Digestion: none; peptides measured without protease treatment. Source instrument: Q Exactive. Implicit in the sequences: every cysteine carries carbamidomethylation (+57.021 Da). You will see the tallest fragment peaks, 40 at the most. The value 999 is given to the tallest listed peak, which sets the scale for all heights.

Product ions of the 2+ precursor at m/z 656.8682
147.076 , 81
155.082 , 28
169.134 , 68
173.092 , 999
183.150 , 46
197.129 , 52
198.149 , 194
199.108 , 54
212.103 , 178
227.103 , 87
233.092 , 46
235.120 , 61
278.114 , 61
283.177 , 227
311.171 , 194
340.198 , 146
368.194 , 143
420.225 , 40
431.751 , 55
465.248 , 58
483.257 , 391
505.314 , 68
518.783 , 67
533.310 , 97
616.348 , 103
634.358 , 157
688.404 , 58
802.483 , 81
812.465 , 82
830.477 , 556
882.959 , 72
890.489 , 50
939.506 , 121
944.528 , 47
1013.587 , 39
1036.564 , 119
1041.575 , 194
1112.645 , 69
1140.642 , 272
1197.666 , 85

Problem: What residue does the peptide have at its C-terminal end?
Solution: P = proline.

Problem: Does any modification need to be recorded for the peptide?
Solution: No, none.

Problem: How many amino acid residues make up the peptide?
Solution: 14 residues in total.

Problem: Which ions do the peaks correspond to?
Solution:
173.092 y2+ +GP
483.257 y6+
420.225 b4+
533.310 b5+ +I
634.358 b6+ +T
830.477 b8+ +PV
1041.575 b11+ +PGG
1140.642 b12+ +V
1197.666 b13+ +G
155.082 y2-H2O+
311.171 y4-H2O+
616.348 b6-H2O+
812.465 b8-H2O+
505.314 a5+
802.483 a8+
1112.645 a12+
169.134 int PV-CO
197.129 int PV
199.108 int TP
212.103 int PGG
368.194 int PGGVG

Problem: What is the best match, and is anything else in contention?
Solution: KAGYITPVPGGVGP
ID confidence: very strong

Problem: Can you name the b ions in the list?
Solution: b4, b5, b6, b8, b11, b12 and b13.

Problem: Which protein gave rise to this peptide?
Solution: Bifunctional methylenetetrahydrofolate dehydrogenase/cyclohydrolase, mitochondrial (Mthfd2, P18155, Mus musculus), residues 301 to 314.

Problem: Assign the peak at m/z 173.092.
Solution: m/z 173.092 is identified as y2+, representing the last 2 residues (GP), charge 1+.

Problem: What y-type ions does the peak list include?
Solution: y2 and y6.